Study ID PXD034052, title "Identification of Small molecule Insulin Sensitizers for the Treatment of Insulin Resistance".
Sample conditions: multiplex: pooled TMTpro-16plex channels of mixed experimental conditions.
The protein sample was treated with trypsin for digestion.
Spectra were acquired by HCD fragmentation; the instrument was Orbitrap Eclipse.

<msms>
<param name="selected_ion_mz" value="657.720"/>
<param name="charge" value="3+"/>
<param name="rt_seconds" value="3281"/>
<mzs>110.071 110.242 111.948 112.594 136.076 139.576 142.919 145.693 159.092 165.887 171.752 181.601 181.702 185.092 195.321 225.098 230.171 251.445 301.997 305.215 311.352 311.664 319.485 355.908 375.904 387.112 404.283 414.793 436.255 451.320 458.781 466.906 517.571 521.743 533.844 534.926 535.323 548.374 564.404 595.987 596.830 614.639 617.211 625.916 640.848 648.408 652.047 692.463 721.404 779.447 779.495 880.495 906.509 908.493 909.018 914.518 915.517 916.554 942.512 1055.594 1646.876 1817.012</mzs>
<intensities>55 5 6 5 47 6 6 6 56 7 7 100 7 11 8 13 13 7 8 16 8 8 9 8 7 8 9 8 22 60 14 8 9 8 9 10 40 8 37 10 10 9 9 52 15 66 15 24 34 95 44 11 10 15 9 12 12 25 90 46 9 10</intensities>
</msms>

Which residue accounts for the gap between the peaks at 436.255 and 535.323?
The peaks are 99.068 apart, matching valine (V) with residue mass 99.068.

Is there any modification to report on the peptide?
Yes, this peptide carries a TMTpro tag on the N-terminus and a TMTpro tag on K11.

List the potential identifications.
(tmtpro)-MVLMYIHSQLK(tmtpro) (secure)

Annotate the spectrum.
m/z 110.071: imm. H
m/z 136.076: imm. Y
m/z 225.098: internal HS
m/z 305.215: intact tag
m/z 436.255: b(1)
m/z 451.320: y(1)
m/z 458.781: y(5)^2
m/z 535.323: b(2)
m/z 564.404: y(2)
m/z 596.830: b(7)^2
m/z 648.408: b(3)
m/z 652.047: precursor-NH3^3
m/z 692.463: y(3)
m/z 779.447: b(4)
m/z 779.495: y(4)
m/z 914.518: a(5)
m/z 915.517: a(5)+i
m/z 916.554: y(5)
m/z 942.512: b(5)
m/z 1055.594: b(6)